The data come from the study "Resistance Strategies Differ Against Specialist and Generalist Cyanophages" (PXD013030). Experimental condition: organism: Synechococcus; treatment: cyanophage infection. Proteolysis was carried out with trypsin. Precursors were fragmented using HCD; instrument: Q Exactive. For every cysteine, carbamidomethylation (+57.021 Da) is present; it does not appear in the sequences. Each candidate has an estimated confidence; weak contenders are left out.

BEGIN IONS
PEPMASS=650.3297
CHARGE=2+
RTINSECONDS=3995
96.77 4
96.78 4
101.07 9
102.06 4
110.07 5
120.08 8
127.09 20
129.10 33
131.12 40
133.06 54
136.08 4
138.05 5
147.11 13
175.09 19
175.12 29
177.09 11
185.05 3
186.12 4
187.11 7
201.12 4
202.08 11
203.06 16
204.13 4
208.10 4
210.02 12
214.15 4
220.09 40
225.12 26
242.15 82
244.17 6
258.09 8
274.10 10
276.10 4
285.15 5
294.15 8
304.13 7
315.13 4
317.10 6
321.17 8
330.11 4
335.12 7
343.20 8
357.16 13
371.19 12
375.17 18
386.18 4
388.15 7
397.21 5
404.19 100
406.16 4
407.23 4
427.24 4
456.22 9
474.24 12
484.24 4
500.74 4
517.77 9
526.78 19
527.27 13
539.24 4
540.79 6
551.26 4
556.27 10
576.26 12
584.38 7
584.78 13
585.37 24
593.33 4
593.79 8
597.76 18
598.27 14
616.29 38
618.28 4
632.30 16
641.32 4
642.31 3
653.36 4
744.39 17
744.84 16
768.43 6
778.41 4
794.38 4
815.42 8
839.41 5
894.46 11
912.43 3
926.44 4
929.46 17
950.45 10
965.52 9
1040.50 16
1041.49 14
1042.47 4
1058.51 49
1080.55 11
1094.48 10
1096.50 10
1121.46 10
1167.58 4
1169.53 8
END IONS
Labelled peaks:
m/z 101.07: immonium Q
m/z 102.06: immonium E
m/z 133.06: y1
m/z 202.08: y2-H2O
m/z 203.06: y2-NH3
m/z 214.15: a2
m/z 220.09: y2
m/z 225.12: b2-NH3
m/z 242.15: b2
m/z 274.10: internal-ADS
m/z 315.13: internal-ENA
m/z 317.10: y3-H2O
m/z 335.12: y3
m/z 343.20: a3
m/z 371.19: b3
m/z 388.15: y4-H2O
m/z 397.21: internal-PIAD
m/z 406.16: y4
m/z 456.22: y9-H2O++
m/z 484.24: internal-PIADS
m/z 539.24: b5-NH3
m/z 540.79: b10++
m/z 556.27: b5
m/z 584.78: y11-H2O++
m/z 593.79: y11++
m/z 598.27: y6-H2O
m/z 616.29: y6
m/z 641.32: precursor-H2O++
m/z 744.39: y7
m/z 815.42: y8
m/z 912.43: y9-NH3
m/z 929.46: y9
m/z 1040.50: y10-H2O
m/z 1041.49: y10-NH3
m/z 1058.51: y10
m/z 1080.55: b10
m/z 1169.53: y11-NH3
Assignment: IQENAKPIADSN [0.99]
Calculated mass: 1298.6466 Da
Precursor error: -1.4 ppm
Bonds covered: 10 of 11
Neutral mass: 1298.645 Da
Peptide ends: one end was not made by the enzyme
Order not fixed by the main ion series: P7-I8